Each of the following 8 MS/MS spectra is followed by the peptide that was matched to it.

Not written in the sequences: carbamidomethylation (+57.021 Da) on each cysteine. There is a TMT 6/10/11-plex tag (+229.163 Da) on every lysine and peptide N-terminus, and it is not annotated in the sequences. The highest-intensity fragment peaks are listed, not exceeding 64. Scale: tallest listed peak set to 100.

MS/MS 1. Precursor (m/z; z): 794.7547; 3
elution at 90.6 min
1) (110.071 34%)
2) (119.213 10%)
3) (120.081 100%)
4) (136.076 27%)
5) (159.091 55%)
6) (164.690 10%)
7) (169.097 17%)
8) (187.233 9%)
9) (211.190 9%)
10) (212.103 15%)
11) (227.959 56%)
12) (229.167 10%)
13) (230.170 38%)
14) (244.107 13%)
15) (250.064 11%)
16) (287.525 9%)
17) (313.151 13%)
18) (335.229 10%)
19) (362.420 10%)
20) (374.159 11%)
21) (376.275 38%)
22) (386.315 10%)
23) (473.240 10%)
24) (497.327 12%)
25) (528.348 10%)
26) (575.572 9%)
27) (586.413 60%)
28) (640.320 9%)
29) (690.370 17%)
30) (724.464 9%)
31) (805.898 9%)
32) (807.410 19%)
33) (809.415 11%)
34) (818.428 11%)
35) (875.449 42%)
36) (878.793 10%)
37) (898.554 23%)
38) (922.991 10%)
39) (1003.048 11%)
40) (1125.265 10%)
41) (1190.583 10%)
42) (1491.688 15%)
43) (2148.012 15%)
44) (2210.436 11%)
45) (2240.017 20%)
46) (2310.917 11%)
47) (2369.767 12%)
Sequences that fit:
* MSIEQGWEFFPNTPIK: 0.90
Elemental formula: C106[13C]8H170N22[15N]2O29S | Matched intensity: 48% | Bonds covered: 6 of 15 | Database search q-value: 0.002 | Protein match: NADH dehydrogenase [ubiquinone] 1 alpha subcomplex subunit 11 (ND-B14.7, Q7JYH3) | Residues whose order the peaks leave open: M1-E4, W7-F10, P11-T13, P14-I15
Annotation:
120.081: immonium F
159.091: immonium W
212.103: internal PN
230.170: tag ion
244.107: internal GW
313.151: internal PNT
335.229: y4-H2O^2+
376.275: y1
586.413: y3
690.370: b4
818.428: b5
875.449: b6
898.554: y6

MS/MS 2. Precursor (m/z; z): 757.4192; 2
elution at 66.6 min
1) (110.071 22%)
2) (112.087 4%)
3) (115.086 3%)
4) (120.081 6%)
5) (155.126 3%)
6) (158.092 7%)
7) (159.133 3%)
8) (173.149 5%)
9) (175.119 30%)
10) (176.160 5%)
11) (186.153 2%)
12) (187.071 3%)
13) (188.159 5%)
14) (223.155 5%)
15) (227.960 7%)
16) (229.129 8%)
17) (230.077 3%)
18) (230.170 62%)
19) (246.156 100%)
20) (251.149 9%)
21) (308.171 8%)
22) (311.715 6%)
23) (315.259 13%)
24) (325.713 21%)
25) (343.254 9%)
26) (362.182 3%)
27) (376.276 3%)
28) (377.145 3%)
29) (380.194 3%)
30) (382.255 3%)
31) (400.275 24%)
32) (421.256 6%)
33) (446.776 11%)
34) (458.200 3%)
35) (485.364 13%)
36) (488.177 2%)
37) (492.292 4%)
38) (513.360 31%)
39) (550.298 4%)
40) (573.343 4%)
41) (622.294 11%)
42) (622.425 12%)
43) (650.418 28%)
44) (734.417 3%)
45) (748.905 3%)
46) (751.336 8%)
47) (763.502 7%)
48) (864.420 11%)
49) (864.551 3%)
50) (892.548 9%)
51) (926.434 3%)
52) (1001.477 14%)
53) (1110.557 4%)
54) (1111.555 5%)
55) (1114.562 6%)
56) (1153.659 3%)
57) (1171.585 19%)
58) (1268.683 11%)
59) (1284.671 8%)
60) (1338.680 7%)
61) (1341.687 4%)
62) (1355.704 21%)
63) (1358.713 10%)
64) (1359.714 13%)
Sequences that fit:
* LGLHLEFNDAR: 0.99
Elemental formula: C65[13C]4H109N18[15N]O19 | Matched intensity: 78% | Bonds covered: 9 of 10 | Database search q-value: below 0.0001 | Residues whose order the peaks leave open: F7-N8
Annotation:
110.071: immonium H
112.087: immonium R-NH3
120.081: immonium F
158.092: y1-NH3
175.119: y1
187.071: internal DA
223.155: internal LH-CO
229.129: y2-NH3
230.077: internal ND
230.170: tag ion
246.156: y2
251.149: internal LH
308.171: internal GLH
315.259: a1
343.254: b1
362.182: internal HLE-H2O
377.145: internal FND
380.194: internal HLE
382.255: b5^2+
400.275: b2
421.256: internal GLHL
446.776: b6^2+
458.200: y4-NH3
485.364: a3
513.360: b3
622.294: y5
622.425: a4
650.418: b4
748.905: prec-NH3^2+
751.336: y6
763.502: b5
864.420: y7
864.551: a6
892.548: b6
1001.477: y8
1114.562: y9
1153.659: b8
1171.585: y10
1268.683: b9

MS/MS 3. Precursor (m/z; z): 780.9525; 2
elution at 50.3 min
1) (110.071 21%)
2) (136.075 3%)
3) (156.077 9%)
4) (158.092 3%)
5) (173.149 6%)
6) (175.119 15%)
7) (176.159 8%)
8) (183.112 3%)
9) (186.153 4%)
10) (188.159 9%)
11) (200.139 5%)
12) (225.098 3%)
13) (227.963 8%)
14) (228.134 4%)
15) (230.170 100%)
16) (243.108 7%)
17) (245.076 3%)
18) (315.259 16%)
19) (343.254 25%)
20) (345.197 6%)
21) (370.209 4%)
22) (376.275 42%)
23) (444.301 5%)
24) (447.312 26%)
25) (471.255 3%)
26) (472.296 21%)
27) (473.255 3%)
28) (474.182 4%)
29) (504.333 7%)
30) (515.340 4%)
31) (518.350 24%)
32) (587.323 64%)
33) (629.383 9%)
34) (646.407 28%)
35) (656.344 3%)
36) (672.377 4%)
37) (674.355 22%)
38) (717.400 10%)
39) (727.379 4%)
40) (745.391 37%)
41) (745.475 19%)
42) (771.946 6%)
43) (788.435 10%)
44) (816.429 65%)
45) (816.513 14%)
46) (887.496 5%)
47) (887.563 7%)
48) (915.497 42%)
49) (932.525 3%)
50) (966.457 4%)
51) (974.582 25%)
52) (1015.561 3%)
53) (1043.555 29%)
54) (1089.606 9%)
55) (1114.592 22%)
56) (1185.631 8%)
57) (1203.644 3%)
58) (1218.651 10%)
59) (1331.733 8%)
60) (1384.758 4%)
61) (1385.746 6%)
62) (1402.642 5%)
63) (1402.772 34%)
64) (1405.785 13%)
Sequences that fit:
* LEDSAAVQAAK: 0.99
Elemental formula: C62[13C]8H119N15[15N]2O22 | Matched intensity: 77% | Bonds covered: 10 of 10 | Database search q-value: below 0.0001 | Protein match: Cuticular protein 57A, isoform A (Cpr57A, Q7K5J8) | Residues whose order the peaks leave open: none
Annotation:
200.139: internal VQ-CO
228.134: internal VQ
230.170: tag ion
245.076: internal ED
315.259: a1
343.254: b1
370.209: internal AAVQ
376.275: y1
444.301: a2
447.312: y2
472.296: b2
518.350: y3
587.323: b3
629.383: y4-NH3
646.407: y4
656.344: b4-H2O
674.355: b4
717.400: a5
727.379: b5-H2O
745.391: b5
745.475: y5
771.946: prec-H2O^2+
788.435: a6
816.429: b6
816.513: y6
887.496: a7
915.497: b7
974.582: y8
1015.561: a8
1043.555: b8
1089.606: y9
1114.592: b9
1185.631: b10
1218.651: y10

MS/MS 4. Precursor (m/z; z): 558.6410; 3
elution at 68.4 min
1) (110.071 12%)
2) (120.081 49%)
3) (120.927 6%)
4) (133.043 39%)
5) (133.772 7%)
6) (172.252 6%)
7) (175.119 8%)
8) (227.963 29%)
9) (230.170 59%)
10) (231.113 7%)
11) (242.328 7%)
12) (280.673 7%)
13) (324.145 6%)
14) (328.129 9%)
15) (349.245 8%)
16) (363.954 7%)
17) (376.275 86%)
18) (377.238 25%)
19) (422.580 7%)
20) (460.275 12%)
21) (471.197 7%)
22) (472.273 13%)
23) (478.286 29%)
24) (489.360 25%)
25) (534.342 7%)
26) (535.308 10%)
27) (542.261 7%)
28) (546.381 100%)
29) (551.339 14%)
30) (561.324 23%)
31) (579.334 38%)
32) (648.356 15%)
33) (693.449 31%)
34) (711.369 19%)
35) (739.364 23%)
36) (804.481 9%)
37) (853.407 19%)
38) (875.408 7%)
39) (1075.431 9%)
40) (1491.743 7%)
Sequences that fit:
* FTTCNQFGLK: 0.99
Elemental formula: C70[13C]8H122N16[15N]2O20S | Matched intensity: 75% | Bonds covered: 9 of 9 | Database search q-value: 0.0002 | Protein match: Serine protease ndl (ndl, P98159) | Residues whose order the peaks leave open: none
Annotation:
120.081: immonium F
133.043: immonium C(cam)
230.170: tag ion
349.245: a1
376.275: y1
377.238: b1
460.275: b2-H2O
478.286: b2
489.360: y2
546.381: y3
551.339: a3
561.324: b3-H2O
579.334: b3
693.449: y4
711.369: a4
739.364: b4
804.481: y5-NH3
853.407: b5

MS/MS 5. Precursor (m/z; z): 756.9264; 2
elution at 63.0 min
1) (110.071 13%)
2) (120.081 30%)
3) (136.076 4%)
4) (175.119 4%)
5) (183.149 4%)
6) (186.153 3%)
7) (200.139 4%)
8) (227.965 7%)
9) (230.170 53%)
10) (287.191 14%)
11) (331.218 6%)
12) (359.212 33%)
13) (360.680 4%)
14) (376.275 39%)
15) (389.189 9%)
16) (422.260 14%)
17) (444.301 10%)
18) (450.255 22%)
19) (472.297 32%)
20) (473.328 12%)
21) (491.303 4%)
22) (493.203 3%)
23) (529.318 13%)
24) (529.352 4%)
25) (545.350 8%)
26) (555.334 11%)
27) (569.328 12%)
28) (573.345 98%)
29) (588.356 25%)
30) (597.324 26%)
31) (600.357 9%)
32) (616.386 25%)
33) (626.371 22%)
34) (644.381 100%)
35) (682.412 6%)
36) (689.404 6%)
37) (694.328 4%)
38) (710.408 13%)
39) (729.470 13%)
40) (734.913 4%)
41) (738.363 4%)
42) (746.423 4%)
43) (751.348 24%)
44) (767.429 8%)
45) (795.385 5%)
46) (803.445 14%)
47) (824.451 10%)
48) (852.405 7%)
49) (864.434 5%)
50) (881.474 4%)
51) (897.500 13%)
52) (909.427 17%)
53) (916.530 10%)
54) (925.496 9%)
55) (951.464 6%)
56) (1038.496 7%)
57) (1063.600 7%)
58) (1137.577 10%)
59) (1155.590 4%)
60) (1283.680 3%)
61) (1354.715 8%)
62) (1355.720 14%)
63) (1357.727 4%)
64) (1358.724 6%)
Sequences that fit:
* GYFLGGTPDK: 0.99
Elemental formula: C65[13C]8H111N13[15N]2O19 | Matched intensity: 38% | Bonds covered: 9 of 9 | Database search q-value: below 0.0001 | Protein match: Protein singed (sn, Q24524) | Residues whose order the peaks leave open: none
Annotation:
120.081: immonium F
136.076: immonium Y
230.170: tag ion
287.191: b1
376.275: y1
422.260: a2
450.255: b2
491.303: y2
569.328: a3
588.356: y3
597.324: b3
682.412: a4
689.404: y4
710.408: b4
746.423: y5
767.429: b5
803.445: y6
824.451: b6
897.500: a7
916.530: y7
925.496: b7
1063.600: y8
1137.577: b9

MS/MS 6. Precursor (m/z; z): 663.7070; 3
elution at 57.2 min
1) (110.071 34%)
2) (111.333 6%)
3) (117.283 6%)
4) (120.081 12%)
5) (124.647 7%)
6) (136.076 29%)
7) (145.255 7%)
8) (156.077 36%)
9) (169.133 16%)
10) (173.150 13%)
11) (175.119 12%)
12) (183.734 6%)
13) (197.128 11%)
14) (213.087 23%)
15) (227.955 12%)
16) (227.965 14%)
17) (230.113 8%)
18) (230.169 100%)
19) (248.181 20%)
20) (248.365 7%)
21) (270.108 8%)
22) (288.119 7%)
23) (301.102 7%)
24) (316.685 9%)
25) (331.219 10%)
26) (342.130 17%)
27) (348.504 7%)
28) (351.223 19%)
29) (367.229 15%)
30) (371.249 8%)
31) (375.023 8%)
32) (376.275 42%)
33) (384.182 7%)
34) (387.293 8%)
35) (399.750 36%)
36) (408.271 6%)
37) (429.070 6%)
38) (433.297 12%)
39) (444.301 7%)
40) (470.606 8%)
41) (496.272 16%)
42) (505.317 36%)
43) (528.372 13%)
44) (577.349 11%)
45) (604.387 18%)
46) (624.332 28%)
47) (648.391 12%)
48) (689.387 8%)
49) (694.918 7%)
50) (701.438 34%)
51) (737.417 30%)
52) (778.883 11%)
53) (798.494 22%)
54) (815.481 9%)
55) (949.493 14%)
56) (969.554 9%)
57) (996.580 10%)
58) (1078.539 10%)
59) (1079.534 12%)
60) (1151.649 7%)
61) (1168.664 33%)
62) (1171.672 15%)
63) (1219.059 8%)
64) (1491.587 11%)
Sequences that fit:
* HEQLPDEIPPVEK: 0.99
Elemental formula: C84[13C]8H147N19[15N]2O27 | Matched intensity: 48% | Bonds covered: 11 of 12 | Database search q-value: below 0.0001 | Protein match: Short stop, isoform H (shot, A1Z9J3) | Residues whose order the peaks leave open: P5-D6
Annotation:
110.071: immonium H
230.169: tag ion
342.130: internal PDE
351.223: y4^2+
367.229: b1
376.275: y1
399.750: y5^2+
496.272: b2
505.317: y2
604.387: y3
624.332: b3
701.438: y4
737.417: b4
798.494: y5
949.493: b6
1078.539: b7
1079.534: b7 isotope

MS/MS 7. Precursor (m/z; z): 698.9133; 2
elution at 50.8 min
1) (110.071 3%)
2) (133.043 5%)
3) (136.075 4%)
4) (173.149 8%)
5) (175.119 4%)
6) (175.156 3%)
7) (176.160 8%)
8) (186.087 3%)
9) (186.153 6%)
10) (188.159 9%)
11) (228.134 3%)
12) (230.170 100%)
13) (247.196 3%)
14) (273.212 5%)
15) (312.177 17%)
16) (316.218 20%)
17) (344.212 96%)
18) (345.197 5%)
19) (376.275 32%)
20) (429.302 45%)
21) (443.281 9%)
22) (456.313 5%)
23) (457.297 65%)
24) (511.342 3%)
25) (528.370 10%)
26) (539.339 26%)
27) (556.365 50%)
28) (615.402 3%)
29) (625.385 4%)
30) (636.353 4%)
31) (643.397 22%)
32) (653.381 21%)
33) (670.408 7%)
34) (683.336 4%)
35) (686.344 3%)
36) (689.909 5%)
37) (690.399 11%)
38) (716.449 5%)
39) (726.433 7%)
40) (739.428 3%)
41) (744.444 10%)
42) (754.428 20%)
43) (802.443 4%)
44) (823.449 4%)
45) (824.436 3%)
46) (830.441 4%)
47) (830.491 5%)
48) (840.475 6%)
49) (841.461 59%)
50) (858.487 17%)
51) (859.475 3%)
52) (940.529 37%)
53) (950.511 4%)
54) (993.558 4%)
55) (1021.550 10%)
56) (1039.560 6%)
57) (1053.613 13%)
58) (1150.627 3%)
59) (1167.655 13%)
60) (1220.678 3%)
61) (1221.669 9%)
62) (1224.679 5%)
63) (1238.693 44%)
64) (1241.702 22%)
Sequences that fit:
* NIVSTNYK: 0.99
Elemental formula: C57[13C]8H107N13[15N]2O18 | Matched intensity: 75% | Bonds covered: 7 of 7 | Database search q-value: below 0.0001 | Residues whose order the peaks leave open: none
Annotation:
136.075: immonium Y
230.170: tag ion
316.218: a1
344.212: b1
376.275: y1
429.302: a2
457.297: b2
528.370: a3
539.339: y2
556.365: b3
615.402: a4
625.385: b4-H2O
636.353: y3-NH3
643.397: b4
653.381: y3
689.909: prec-H2O^2+
690.399: prec-NH3^2+
716.449: a5
726.433: b5-H2O
744.444: b5
754.428: y4
823.449: y5-H2O
824.436: y5-NH3
830.491: a6
840.475: b6-H2O
841.461: y5
858.487: b6
940.529: y6
993.558: a7
1021.550: b7
1053.613: y7

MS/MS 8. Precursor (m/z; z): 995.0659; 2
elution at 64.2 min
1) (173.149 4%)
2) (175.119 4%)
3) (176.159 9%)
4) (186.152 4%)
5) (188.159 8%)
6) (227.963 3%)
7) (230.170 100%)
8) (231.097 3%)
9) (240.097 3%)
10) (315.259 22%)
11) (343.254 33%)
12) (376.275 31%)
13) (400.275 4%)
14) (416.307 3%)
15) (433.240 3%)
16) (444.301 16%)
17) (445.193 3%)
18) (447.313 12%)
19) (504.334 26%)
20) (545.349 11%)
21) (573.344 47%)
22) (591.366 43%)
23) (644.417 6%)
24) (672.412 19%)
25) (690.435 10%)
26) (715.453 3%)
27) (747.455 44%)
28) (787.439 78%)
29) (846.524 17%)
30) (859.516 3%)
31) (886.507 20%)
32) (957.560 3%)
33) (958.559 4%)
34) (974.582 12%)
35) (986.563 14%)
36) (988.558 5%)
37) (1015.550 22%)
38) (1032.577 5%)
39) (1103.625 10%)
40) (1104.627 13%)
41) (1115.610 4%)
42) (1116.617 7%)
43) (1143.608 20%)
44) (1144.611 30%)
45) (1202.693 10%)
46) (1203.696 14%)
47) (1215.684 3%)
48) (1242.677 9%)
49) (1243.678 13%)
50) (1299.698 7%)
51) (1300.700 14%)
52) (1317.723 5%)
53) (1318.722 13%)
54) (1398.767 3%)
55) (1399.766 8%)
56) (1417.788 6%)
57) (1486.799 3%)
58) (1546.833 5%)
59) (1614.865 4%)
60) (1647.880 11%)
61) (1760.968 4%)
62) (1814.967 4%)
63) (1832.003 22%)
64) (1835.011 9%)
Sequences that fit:
* LTEVDVEQVGVSGAK: 0.99
Elemental formula: C81[13C]8H151N19[15N]2O29 | Matched intensity: 79% | Bonds covered: 14 of 14 | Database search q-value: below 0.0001 | Protein match: EF-hand domain-containing protein D2 homolog (Swip-1, Q9VJ26) | Residues whose order the peaks leave open: none
Annotation:
230.170: tag ion
231.097: internal TE
315.259: a1
343.254: b1
376.275: y1
416.307: a2
444.301: b2
445.193: internal TEVD
447.313: y2
504.334: y3
545.349: a3
573.344: b3
591.366: y4
644.417: a4
672.412: b4
690.435: y5
747.455: y6
787.439: b5
846.524: y7
886.507: b6
957.560: y8-NH3
958.559: y8-NH3 isotope
974.582: y8
1015.550: b7
1103.625: y9
1104.627: y9 isotope
1115.610: a8
1143.608: b8
1202.693: y10
1203.696: y10 isotope
1242.677: b9
1243.678: b9 isotope
1299.698: b10
1300.700: y11-NH3
1317.723: y11
1398.767: b11
1399.766: y12-NH3

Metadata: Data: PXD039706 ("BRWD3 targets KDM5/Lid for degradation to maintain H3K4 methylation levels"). In terms of species, the sample is from Drosophila melanogaster. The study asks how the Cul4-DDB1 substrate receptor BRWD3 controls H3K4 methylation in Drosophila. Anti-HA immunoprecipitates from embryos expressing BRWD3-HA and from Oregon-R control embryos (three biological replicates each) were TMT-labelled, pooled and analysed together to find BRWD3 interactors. 18-24 h embryos lysed in NP40 buffer; anti-HA magnetic bead IP; methanol/chloroform precipitation, trypsin digestion, TMT10plex labelling, pooled; MudPIT (C18/SCX) nanoLC-MS/MS with data-dependent HCD on Orbitrap. Experimental condition: material: embryos; time: 18-24 h after egg laying; extract: anti-HA immunoprecipitation; mixed conditions: BRWD3-HA IP and Oregon-R control IP, 3 replicates each. The sample was digested using trypsin. Precursors were fragmented using HCD; instrument: Orbitrap Fusion.